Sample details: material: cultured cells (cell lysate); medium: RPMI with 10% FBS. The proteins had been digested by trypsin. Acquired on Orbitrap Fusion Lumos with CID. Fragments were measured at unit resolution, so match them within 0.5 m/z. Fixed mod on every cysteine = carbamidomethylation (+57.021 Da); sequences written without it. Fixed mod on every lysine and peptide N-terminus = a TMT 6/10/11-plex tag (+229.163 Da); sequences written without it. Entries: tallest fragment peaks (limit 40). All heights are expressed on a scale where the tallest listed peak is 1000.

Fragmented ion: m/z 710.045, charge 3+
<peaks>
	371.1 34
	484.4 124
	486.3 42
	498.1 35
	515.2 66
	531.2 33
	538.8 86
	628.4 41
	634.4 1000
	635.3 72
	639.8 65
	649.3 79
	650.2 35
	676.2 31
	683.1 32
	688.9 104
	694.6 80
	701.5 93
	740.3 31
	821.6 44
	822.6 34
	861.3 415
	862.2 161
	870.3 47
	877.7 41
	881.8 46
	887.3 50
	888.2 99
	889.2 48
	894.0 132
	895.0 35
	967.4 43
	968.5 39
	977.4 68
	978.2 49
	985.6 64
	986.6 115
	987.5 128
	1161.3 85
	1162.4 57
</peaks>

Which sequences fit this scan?
#1 QQYPDWNPEILPSRR (very strong)

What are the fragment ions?
y4 515.2; y5 628.4; y6++ 371.1; y7 870.3; y8 967.4; y8++ 484.4; y10++ 634.4; y12++ 740.3; b2 486.3; b3 649.3; b5 861.3; b7 1161.3; b9++ 694.6; b14++ 977.4; y4-NH3 498.1; b3 isotope 650.2; b5 isotope 862.2; b7 isotope 1162.4

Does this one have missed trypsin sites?
The missed-cleavage count is 1, with no cut after R14.